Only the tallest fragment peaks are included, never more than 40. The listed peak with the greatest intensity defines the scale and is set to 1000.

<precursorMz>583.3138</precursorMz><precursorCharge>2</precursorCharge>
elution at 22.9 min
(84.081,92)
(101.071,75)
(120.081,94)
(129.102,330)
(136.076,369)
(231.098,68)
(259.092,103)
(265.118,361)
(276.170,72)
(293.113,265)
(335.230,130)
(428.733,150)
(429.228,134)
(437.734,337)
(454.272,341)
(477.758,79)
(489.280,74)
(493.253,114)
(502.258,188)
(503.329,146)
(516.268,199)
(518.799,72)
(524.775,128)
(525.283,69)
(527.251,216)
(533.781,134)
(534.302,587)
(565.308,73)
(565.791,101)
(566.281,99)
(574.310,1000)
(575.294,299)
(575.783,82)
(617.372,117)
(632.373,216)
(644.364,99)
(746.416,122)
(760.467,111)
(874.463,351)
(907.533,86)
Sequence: EEFKEKRTV, 0.99
Modified residues: none
Formula: C51H84N14O17
Monoisotopic mass: 1164.6139 Da
Precursor mass error: -0.7 ppm
Explained intensity: 31%
Bond coverage: 5 of 8
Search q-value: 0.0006
Protein: BolA-like protein 3 (BOLA3, Q53S33)
Position in protein: 70-78
Species: Homo sapiens
Measured neutral mass: 1164.613 Da
Order not shown by the fragments: K6-T8
Ion assignments:
(84.081,92) Imm-K-NH3
(101.071,75) n/a
(120.081,94) Imm-F
(129.102,330) n/a
(136.076,369) n/a
(231.098,68) a2
(259.092,103) b2
(265.118,361) n/a
(276.170,72) n/a
(293.113,265) n/a
(335.230,130) n/a
(428.733,150) n/a
(429.228,134) n/a
(437.734,337) n/a
(454.272,341) y7++
(477.758,79) n/a
(489.280,74) n/a
(493.253,114) n/a
(502.258,188) n/a
(503.329,146) y4
(516.268,199) n/a
(518.799,72) n/a
(524.775,128) b8++
(525.283,69) n/a
(527.251,216) n/a
(533.781,134) n/a
(534.302,587) n/a
(565.308,73) n/a
(565.791,101) n/a
(566.281,99) n/a
(574.310,1000) prec-H2O++
(575.294,299) n/a
(575.783,82) n/a
(617.372,117) n/a
(632.373,216) y5
(644.364,99) n/a
(746.416,122) n/a
(760.467,111) y6
(874.463,351) n/a
(907.533,86) y7

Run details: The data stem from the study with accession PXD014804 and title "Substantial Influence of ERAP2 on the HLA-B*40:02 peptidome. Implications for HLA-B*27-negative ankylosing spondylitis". Sample organism: Homo sapiens. Sample conditions: strain: HMy2.C1R transfected with HLA-B*40:02; material: B lymphoblastoid cells; extract: HLA class I-bound peptides (W6/32 immunoaffinity, acid elution). The analysis was done without digesting the sample with a protease. Fragmentation: HCD; instrument: Q Exactive.